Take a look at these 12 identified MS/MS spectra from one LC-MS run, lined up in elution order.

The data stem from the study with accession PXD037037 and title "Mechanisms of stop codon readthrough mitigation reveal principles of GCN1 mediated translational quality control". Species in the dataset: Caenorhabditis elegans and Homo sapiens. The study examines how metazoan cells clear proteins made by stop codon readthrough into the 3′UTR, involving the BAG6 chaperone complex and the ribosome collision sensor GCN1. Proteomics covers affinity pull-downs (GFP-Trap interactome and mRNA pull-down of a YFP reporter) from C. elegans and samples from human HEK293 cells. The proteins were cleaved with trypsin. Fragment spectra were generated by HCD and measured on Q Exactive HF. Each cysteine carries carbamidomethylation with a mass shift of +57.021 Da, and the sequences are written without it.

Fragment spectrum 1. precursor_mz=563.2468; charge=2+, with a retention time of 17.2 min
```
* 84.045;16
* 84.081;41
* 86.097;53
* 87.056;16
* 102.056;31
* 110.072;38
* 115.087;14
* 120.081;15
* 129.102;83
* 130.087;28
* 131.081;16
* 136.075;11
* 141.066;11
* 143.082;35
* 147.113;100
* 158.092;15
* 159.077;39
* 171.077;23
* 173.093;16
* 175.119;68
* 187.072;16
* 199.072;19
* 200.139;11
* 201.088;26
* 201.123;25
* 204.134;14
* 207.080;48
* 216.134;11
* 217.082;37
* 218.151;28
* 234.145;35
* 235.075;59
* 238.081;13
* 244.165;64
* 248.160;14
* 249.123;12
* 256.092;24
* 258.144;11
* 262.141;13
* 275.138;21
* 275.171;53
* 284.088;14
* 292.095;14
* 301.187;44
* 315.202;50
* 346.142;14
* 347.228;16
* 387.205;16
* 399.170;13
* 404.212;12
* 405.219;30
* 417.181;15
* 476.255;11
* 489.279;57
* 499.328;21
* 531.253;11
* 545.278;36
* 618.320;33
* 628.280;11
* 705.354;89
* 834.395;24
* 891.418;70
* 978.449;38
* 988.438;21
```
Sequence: M[+15.9949]SGESESNLR - 0.99
Formula: C42H72N14O20S; Theoretical neutral mass: 1124.4768 Da; Precursor neutral mass: 1124.479 Da
Fragment matches: imm. E-H2O 84.045 | imm. L/I 86.097 | imm. N 87.056 | imm. E 102.056 | y1-NH3+ 158.092 | b2-CH4SO+ 171.077 | y1+ 175.119 | a2+ 207.080 | b2+ 235.075 | b3+ 292.095 | y4+ 489.279 | y5+ 618.320 | y6+ 705.354 | y7+ 834.395 | y8+ 891.418 | y9+ 978.449

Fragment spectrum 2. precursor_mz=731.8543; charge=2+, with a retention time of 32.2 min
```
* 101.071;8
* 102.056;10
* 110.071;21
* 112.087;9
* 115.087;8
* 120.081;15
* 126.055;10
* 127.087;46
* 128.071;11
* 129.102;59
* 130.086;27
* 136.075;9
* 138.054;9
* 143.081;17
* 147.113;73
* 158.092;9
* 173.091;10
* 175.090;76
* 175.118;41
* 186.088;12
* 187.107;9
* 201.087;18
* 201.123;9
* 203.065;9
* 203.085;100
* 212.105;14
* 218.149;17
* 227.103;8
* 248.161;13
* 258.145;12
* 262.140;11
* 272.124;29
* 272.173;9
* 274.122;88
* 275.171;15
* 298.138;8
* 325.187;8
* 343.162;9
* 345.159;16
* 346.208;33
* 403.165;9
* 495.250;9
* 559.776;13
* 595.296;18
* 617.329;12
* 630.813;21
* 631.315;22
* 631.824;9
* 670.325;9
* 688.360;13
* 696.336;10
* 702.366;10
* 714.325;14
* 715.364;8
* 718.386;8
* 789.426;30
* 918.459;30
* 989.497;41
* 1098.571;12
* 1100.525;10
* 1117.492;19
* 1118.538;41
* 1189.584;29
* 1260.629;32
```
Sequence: AMAAEAEATRDAGAK - 0.99
Formula: C58H99N19O23S; Theoretical neutral mass: 1461.6882 Da; From protein: Stomatin-1 (sto-1, Q19200); Precursor neutral mass: 1461.694 Da
Fragment matches: imm. E 102.056 | imm. R-NH3 112.087 | internal AA-CO 115.087 | y1-H2O+ 129.102 | y1-NH3+ 130.086 | internal AA 143.081 | y1+ 147.113 | internal AT 173.091 | a2+ 175.090 | internal AE 201.087 | y2-NH3+ 201.123 | b2+ 203.085 | y2+ 218.149 | y3-NH3+ 258.145 | internal AAE 272.124 | b3+ 274.122 | y3+ 275.171 | internal AAEA 343.162 | b4+ 345.159 | y4+ 346.208 | internal MAAE 403.165 | y10++ 495.250 | y11++ 559.776 | y12++ 595.296 | y6+ 617.329 | y13++ 630.813 | y13++ 13C 631.315 | y14++ 696.336 | y7+ 718.386 | y8+ 789.426 | y9+ 918.459 | y10+ 989.497 | y11-H2O+ 1100.525 | b11+ 1117.492 | y11+ 1118.538 | y12+ 1189.584 | y13+ 1260.629

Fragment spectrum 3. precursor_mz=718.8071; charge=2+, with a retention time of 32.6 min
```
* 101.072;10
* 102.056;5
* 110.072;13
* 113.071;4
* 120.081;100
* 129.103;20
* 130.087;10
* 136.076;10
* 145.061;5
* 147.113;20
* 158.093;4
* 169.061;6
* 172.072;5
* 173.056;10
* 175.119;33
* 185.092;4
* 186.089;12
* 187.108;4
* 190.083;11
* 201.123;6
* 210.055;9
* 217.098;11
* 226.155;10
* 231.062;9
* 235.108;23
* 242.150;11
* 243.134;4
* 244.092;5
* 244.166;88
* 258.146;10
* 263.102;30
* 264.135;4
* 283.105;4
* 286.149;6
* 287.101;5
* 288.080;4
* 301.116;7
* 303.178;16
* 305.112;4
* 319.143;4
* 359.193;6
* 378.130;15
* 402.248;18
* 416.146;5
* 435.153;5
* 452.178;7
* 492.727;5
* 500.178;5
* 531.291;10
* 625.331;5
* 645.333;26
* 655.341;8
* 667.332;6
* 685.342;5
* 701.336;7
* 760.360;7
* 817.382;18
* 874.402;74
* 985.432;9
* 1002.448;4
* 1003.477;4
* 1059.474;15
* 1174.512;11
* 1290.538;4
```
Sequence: FDDGQGGDNEVQR - 0.99
Formula: C57H85N19O25; Theoretical neutral mass: 1435.5964 Da; From protein: 26S proteasome regulatory subunit 7 (rpt-1, Q18787); Precursor neutral mass: 1435.600 Da
Fragment matches: imm. Q 101.072 | imm. E 102.056 | imm. F 120.081 | internal DG-CO 145.061 | y1-NH3+ 158.093 | internal DG 173.056 | y1+ 175.119 | internal GQ 186.089 | internal DD 231.062 | a2+ 235.108 | internal NE 244.092 | b2+ 263.102 | y2-NH3+ 286.149 | internal GDN 287.101 | internal DGQ 301.116 | y2+ 303.178 | b3+ 378.130 | y3+ 402.248 | b4+ 435.153 | y9-H2O++ 492.727 | y4+ 531.291 | y5+ 645.333 | y6+ 760.360 | y7+ 817.382 | y8+ 874.402 | y9-NH3+ 985.432 | y10+ 1059.474 | y11+ 1174.512

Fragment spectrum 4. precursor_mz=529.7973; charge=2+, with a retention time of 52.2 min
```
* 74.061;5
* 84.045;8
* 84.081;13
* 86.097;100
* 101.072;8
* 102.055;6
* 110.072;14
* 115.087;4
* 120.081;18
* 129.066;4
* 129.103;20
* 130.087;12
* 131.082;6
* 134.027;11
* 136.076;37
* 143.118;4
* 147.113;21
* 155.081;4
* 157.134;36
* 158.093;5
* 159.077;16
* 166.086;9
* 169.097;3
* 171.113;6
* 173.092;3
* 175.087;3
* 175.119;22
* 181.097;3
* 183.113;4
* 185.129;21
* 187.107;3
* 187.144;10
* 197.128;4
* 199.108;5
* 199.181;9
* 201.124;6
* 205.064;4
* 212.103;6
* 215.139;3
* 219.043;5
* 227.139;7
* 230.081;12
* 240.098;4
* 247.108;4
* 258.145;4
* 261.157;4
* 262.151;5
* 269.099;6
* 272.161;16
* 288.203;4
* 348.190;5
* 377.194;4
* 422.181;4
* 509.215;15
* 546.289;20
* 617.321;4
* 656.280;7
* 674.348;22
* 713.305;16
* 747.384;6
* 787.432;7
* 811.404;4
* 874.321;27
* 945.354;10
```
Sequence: SALIGAPTGSGK - 0.99
Formula: C45H79N13O16; Theoretical neutral mass: 1057.5768 Da; From protein: Activating signal cointegrator 1 complex subunit 3 (CELE_Y54E2A.4, Q9XWI1); Precursor neutral mass: 1057.580 Da
Fragment matches: imm. T 74.061 | imm. K-NH3 84.081 | imm. L/I 86.097 | y1-H2O+ 129.103 | y1-NH3+ 130.087 | a2+ 131.082 | y1+ 147.113 | b2+ 159.077 | y2-NH3+ 187.107 | b3+ 272.161 | y4+ 348.190 | y6+ 546.289 | y7+ 617.321 | y8+ 674.348 | y9+ 787.432

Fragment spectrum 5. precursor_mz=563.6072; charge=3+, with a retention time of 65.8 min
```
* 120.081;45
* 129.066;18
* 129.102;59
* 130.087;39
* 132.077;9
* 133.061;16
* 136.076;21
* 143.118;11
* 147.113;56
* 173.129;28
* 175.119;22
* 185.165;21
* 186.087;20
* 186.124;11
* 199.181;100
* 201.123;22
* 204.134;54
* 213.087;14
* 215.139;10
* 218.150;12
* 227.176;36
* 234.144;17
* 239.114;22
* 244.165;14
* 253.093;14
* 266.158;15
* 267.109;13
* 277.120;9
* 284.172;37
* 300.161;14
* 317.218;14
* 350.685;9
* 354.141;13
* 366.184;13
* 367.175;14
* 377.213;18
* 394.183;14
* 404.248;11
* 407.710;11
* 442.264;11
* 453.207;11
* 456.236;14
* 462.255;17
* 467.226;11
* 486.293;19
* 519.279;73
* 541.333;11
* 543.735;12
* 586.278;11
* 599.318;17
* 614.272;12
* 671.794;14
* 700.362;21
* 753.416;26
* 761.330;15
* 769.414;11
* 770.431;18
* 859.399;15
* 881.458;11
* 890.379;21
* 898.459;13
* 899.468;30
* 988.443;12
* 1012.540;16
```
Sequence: GAGAHGYFEVTHDISK - 0.99
Formula: C75H109N21O24; Theoretical neutral mass: 1687.7954 Da; From protein: Peroxisomal catalase 1 (ctl-2, Q27487); Precursor neutral mass: 1687.800 Da
Fragment matches: imm. F 120.081 | b2+ 129.066 | y1-H2O+ 129.102 | y1-NH3+ 130.087 | imm. Y 136.076 | y1+ 147.113 | b3+ 186.087 | y2+ 234.144 | b4-H2O+ 239.114 | y5++ 300.161 | y6++ 350.685 | internal THD 354.141 | b5+ 394.183 | internal VTHD 453.207 | y4+ 462.255 | internal EVTH 467.226 | y5+ 599.318 | b7+ 614.272 | b13++ 671.794 | y6+ 700.362 | b8+ 761.330 | b9+ 890.379

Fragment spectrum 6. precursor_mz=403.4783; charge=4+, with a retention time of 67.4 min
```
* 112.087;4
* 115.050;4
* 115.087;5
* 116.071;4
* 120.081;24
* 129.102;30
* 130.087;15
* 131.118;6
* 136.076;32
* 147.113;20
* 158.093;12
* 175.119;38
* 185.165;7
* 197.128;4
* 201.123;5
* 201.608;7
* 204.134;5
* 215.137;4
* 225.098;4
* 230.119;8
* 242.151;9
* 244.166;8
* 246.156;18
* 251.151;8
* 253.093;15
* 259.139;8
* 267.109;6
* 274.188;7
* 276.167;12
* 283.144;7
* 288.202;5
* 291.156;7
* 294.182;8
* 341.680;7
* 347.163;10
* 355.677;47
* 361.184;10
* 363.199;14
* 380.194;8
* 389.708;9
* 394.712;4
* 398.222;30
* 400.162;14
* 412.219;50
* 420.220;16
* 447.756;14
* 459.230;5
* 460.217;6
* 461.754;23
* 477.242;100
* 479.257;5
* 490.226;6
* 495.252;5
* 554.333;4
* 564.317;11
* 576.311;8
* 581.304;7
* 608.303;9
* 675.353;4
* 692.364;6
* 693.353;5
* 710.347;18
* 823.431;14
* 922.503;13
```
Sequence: KTDVHEIVLVGGSTR - 0.99
Formula: C69H119N21O23; Theoretical neutral mass: 1609.8788 Da; From protein: Endoplasmic reticulum chaperone BiP homolog (hsp-4, P20163); Precursor neutral mass: 1609.884 Da
Fragment matches: imm. R-NH3 112.087 | internal GG 115.050 | y1-NH3+ 158.093 | y1+ 175.119 | y4-H2O++ 201.608 | y5-H2O++ 230.119 | y2-NH3+ 259.139 | internal HE 267.109 | y2+ 276.167 | b5++ 291.156 | b6-NH3++ 347.163 | b6++ 355.677 | y3+ 363.199 | internal HEI 380.194 | b7++ 412.219 | y4+ 420.220 | y5-H2O+ 459.230 | y5-NH3+ 460.217 | b8++ 461.754 | y5+ 477.242 | y6+ 576.311 | b5+ 581.304 | b6+ 710.347 | b7+ 823.431 | b8+ 922.503

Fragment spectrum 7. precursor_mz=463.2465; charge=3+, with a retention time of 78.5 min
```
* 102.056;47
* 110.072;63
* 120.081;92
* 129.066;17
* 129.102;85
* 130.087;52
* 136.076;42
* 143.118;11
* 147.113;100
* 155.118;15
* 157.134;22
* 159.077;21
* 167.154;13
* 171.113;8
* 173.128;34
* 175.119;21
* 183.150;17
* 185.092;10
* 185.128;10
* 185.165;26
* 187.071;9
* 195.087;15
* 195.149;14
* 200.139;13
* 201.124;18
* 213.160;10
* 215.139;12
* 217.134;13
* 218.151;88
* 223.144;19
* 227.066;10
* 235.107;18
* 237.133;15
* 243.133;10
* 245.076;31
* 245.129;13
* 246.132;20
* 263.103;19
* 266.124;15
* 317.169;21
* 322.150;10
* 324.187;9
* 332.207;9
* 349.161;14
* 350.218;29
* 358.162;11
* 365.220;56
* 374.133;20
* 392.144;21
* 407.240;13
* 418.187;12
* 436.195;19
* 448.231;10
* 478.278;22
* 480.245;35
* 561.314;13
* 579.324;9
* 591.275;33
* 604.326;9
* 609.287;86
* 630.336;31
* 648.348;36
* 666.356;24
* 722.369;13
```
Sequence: LVHGATSIEDFAK - 0.99
Formula: C62H98N16O20; Theoretical neutral mass: 1386.7143 Da; From protein: Vacuolar protein sorting-associated protein 28 homolog (vps-28, Q9NA26); Precursor neutral mass: 1386.718 Da
Fragment matches: imm. E 102.056 | imm. H 110.072 | imm. F 120.081 | internal GA 129.066 | y1-H2O+ 129.102 | y1-NH3+ 130.087 | y1+ 147.113 | a2+ 185.165 | internal HG 195.087 | b2-H2O+ 195.149 | y2-H2O+ 200.139 | y2-NH3+ 201.124 | b2+ 213.160 | internal IE-CO 215.139 | y2+ 218.151 | internal ED-H2O 227.066 | internal DF-CO 235.107 | internal VH 237.133 | internal IE 243.133 | internal ED 245.076 | internal DF 263.103 | internal HGA 266.124 | b3-H2O+ 332.207 | b3+ 350.218 | internal IED 358.162 | y3+ 365.220 | internal EDF-H2O 374.133 | internal EDF 392.144 | b4+ 407.240 | b5+ 478.278 | y4+ 480.245 | b6-H2O+ 561.314 | b6+ 579.324 | y5-H2O+ 591.275 | y5+ 609.287 | b7-H2O+ 648.348 | b7+ 666.356 | y6+ 722.369

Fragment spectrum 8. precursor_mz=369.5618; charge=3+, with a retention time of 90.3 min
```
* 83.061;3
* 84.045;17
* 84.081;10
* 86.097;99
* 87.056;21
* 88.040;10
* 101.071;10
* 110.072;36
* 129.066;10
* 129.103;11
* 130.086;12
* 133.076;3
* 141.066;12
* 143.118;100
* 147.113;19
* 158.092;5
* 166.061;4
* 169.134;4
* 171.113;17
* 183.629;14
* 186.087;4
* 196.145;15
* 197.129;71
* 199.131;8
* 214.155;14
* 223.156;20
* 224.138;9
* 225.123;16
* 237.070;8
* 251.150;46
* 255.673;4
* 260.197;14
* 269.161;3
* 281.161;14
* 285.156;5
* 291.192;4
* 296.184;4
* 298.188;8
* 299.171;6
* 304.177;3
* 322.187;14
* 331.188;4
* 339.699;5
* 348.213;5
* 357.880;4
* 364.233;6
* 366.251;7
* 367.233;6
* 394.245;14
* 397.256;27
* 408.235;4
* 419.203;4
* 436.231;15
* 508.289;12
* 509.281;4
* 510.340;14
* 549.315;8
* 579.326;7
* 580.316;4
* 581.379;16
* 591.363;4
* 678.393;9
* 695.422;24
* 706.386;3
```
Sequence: QLGINALHIK - 0.99
Formula: C50H87N15O13; Theoretical neutral mass: 1105.6608 Da; From protein: Small ribosomal subunit protein uS11 (rps-14, P48150); Precursor neutral mass: 1105.664 Da
Fragment matches: imm. Q-NH3 84.045 | imm. K-NH3 84.081 | imm. L/I 86.097 | imm. N 87.056 | a1+ 101.071 | imm. H 110.072 | y1-H2O+ 129.103 | y1-NH3+ 130.086 | internal LG-CO 143.118 | y1+ 147.113 | internal NA-CO 158.092 | internal LG 171.113 | internal NA 186.087 | y3++ 199.131 | a2+ 214.155 | internal LH-CO 223.156 | b2-H2O+ 224.138 | b2-NH3+ 225.123 | internal LH 251.150 | y4++ 255.673 | y2+ 260.197 | b3-H2O+ 281.161 | internal GIN 285.156 | y5++ 291.192 | b3+ 299.171 | internal ALH 322.187 | y6-NH3++ 339.699 | y6++ 348.213 | internal LHI 364.233 | b4-H2O+ 394.245 | y3+ 397.256 | internal NALH 436.231 | b5-H2O+ 508.289 | y4+ 510.340 | b6-H2O+ 579.326 | b6-NH3+ 580.316 | y5+ 581.379 | y6-NH3+ 678.393 | y6+ 695.422

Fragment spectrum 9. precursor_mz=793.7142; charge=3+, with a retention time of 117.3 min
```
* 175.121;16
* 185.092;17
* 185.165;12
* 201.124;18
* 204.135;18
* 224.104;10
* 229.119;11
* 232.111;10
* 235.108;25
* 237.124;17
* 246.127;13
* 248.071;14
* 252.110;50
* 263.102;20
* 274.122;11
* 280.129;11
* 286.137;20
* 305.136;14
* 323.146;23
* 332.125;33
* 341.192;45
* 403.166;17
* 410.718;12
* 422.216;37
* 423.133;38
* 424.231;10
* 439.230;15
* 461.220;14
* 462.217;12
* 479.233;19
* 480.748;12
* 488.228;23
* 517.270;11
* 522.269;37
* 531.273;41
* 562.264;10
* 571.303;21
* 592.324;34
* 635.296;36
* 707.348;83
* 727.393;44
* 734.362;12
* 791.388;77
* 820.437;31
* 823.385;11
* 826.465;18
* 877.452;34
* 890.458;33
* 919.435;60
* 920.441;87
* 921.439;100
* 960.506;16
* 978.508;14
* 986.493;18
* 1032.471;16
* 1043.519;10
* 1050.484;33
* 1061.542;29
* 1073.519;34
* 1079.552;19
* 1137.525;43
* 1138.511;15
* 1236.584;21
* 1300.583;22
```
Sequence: HNAVGIDLGTTYSCVGVFM[+15.9949]HGK - 0.99
Formula: C103H159N29O32S2; Theoretical neutral mass: 2378.1147 Da; From protein: Heat shock protein hsp-1 (hsp-1, P09446); Precursor neutral mass: 2378.121 Da
Fragment matches: internal ID-CO 201.124 | y2+ 204.135 | internal ID 229.119 | internal SC 248.071 | b2+ 252.110 | b3-H2O+ 305.136 | b3+ 323.146 | y3+ 341.192 | b8++ 410.718 | b4+ 422.216 | y4-CH4SO+ 424.231 | b9++ 439.230 | b5-H2O+ 461.220 | b5-NH3+ 462.217 | b5+ 479.233 | b10-H2O++ 480.748 | y4+ 488.228 | b11-H2O++ 531.273 | y5-CH4SO+ 571.303 | b6+ 592.324 | y5+ 635.296 | b7+ 707.348 | y7-CH4SO+ 727.393 | y6+ 734.362 | y7+ 791.388 | b8+ 820.437 | b16++ 823.385 | b9+ 877.452 | y8+ 890.458 | b10-H2O+ 960.506 | b10+ 978.508 | y9-CH4SO+ 986.493 | y9+ 1050.484 | b11-H2O+ 1061.542 | y10-CH4SO+ 1073.519 | b11+ 1079.552 | y10+ 1137.525 | y11-CH4SO+ 1236.584 | y11+ 1300.583

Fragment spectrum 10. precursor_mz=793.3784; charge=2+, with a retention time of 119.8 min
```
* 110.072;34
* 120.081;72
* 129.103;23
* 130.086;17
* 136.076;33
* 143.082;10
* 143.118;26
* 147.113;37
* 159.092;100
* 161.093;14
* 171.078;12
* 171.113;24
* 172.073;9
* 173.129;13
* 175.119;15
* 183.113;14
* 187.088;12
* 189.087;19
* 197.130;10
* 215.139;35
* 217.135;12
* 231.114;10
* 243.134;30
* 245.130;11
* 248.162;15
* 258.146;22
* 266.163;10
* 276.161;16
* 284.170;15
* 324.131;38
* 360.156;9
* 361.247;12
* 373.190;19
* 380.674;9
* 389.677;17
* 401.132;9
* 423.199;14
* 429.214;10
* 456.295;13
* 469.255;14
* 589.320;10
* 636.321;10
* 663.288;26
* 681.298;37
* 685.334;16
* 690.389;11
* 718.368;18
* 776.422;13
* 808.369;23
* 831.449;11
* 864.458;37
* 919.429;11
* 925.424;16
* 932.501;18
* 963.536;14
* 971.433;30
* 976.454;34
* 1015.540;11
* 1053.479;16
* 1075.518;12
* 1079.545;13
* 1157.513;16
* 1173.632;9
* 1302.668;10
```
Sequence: STGNFM[+15.9949]TLEEAIEK - 0.99
Formula: C67H108N16O26S; Theoretical neutral mass: 1584.7341 Da; From protein: Leucine--tRNA ligase (lars-1, Q09996); Precursor neutral mass: 1584.742 Da
Fragment matches: imm. F 120.081 | y1-H2O+ 129.103 | y1-NH3+ 130.086 | y1+ 147.113 | a2+ 161.093 | b2-H2O+ 171.078 | b2+ 189.087 | y2-H2O+ 258.146 | y2+ 276.161 | b4+ 360.156 | y5+ 589.320 | y6+ 718.368 | y7+ 831.449 | y8+ 932.501 | y9-CH4SO+ 1015.540 | y9+ 1079.545
Probably co-isolated: DAHVNGSPFQFTVGSFSEGGAHK (3+, m/z 792.71): b3+ 324.131 | b4+ 423.199 | y5+ 469.255 | b7+ 681.298 | y7+ 685.334 | y9+ 919.429 | b9+ 925.424 | y10+ 976.454 | b10+ 1053.479 | y11+ 1075.518

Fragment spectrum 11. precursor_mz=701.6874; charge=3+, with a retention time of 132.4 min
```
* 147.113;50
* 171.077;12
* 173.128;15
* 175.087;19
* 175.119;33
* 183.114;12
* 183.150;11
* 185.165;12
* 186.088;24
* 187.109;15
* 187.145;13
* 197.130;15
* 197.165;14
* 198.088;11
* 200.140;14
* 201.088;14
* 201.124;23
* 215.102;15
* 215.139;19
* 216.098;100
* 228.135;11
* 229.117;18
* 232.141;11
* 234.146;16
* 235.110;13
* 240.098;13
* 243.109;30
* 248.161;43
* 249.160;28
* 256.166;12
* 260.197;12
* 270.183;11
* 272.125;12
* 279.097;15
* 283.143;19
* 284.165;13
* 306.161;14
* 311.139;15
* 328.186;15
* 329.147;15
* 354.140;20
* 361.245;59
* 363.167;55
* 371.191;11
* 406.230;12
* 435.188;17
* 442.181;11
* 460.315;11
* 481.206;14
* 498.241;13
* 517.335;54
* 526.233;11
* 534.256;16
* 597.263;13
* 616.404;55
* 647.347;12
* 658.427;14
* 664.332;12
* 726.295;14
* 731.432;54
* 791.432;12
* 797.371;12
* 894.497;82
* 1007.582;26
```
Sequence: TNFYAEQGGQIYDVGVLTK - 0.99
Formula: C95H143N23O31; Theoretical neutral mass: 2102.0320 Da; From protein: Alanine--tRNA ligase, cytoplasmic (aars-2, O01541); Precursor neutral mass: 2102.040 Da
Fragment matches: y1+ 147.113 | internal QG 186.088 | internal DV-CO 187.109 | internal LT-CO 187.145 | internal LT-H2O 197.130 | b2-H2O+ 198.088 | internal AE 201.088 | internal DV 215.102 | internal LT 215.139 | b2+ 216.098 | internal YA 235.110 | internal QGG 243.109 | y2+ 248.161 | internal VGV 256.166 | internal GVL 270.183 | internal DVG 272.125 | internal YD 279.097 | internal FY-CO 283.143 | internal FY 311.139 | internal AEQ 329.147 | y3+ 361.245 | b3+ 363.167 | internal DVGV 371.191 | internal YDVG 435.188 | y4+ 460.315 | y5+ 517.335 | b4+ 526.233 | b5+ 597.263 | y6+ 616.404 | y7+ 731.432 | y8+ 894.497 | y9+ 1007.582

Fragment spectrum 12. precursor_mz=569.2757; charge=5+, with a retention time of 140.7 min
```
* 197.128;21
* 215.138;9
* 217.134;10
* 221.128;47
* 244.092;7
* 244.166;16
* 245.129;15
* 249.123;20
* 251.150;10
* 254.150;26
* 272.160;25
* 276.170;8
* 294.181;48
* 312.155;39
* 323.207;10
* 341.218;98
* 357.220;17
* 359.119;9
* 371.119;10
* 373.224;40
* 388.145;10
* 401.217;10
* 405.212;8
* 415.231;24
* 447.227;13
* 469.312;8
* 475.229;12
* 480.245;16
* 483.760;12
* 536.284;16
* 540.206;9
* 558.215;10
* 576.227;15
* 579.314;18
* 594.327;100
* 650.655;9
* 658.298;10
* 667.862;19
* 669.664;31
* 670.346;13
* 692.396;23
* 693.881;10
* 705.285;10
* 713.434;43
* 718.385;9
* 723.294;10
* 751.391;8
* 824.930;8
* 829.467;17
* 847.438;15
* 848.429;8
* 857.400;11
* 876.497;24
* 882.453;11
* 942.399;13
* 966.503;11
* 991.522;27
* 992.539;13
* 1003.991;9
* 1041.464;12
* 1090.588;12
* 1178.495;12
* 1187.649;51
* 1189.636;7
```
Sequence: STNGDTFLGGEDFDHALVHHLVGEFK - 0.99
Formula: C127H184N34O41; Theoretical neutral mass: 2841.3358 Da; From protein: Heat shock protein hsp-6 (hsp-6, P11141); Precursor neutral mass: 2841.342 Da
Fragment matches: internal GGE 244.092 | y2-H2O+ 276.170 | y2+ 294.181 | internal GGED 359.119 | internal TNGD 388.145 | y3-H2O+ 405.212 | y7++ 415.231 | y4+ 480.245 | y8++ 483.760 | b6-H2O+ 558.215 | b6+ 576.227 | y5+ 579.314 | y17+++ 650.655 | y18+++ 669.664 | y6+ 692.396 | y12++ 693.881 | b7-H2O+ 705.285 | b7+ 723.294 | y13++ 751.391 | y14++ 824.930 | y7+ 829.467 | y15++ 882.453 | y8+ 966.503 | y18++ 1003.991
Probably co-isolated: VGITFPVDYPFKPPK (3+, m/z 568.98): y2+ 244.166 | y3+ 341.218 | y4+ 469.312 | y6+ 713.434 | y7+ 876.497 | y8+ 991.522 | y9+ 1090.588 | y10+ 1187.649